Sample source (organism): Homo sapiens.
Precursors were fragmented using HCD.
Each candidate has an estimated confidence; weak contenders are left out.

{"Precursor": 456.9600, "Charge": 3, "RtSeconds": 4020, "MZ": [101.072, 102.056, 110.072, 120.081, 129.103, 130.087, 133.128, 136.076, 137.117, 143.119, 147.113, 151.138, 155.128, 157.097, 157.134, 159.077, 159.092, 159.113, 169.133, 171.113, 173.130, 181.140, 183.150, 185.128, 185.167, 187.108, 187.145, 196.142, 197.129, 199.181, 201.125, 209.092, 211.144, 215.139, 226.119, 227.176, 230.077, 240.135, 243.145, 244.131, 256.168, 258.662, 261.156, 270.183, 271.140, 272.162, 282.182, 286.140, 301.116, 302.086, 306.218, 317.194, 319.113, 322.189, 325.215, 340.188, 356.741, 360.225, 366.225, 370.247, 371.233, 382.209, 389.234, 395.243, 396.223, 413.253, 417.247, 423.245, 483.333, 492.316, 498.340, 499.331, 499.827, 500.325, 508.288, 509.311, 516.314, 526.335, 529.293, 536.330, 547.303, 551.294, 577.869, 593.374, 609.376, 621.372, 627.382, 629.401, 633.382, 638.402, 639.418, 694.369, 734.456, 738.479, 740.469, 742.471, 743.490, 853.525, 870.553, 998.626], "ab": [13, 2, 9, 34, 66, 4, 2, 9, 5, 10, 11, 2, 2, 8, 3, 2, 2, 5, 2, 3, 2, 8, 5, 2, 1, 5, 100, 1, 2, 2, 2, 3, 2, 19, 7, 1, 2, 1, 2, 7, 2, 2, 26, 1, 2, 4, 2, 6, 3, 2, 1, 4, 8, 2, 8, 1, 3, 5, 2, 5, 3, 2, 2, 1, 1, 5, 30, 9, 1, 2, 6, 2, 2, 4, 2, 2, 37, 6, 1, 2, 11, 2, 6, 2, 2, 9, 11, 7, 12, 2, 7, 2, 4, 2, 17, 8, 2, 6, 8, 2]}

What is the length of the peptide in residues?
It contains 13 residues.

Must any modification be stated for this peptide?
No modification to report.

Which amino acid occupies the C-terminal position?
K = lysine.

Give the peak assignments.
187.145 = a2; 129.103 = y1-H2O; 516.314 = y5; 417.247 = y4; 261.156 = y2; 215.139 = b2; 740.469 = b7; 101.072 = imm(Q); 147.113 = y1; 627.382 = b6; 143.119 = int(LG-CO); 870.553 = y8; 157.097 = int(GV); 244.131 = y2-NH3; 629.401 = y6; 577.869 = y11 2+; 853.525 = y8-NH3; 413.253 = int(GVKQ); 360.225 = y3; 370.247 = int(KQL); 130.087 = y1-NH3; 272.162 = b3; 171.113 = int(LG); 371.233 = b4; 609.376 = b6-H2O; 197.129 = b2-H2O; 271.140 = int(GVN); 499.827 = y9 2+; 199.181 = int(LI-CO); 243.145 = y2-H2O; 258.662 = y5 2+; 499.331 = b5; 256.168 = int(VGV); 270.183 = int(LGV); 483.333 = int(KQLI); 227.176 = int(LI)

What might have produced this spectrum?
TLGVKQLIVGVNK
Chance of being right: 99%
Other candidates: none close

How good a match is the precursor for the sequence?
+5.9 ppm, based on a calculated m/z of 456.9573.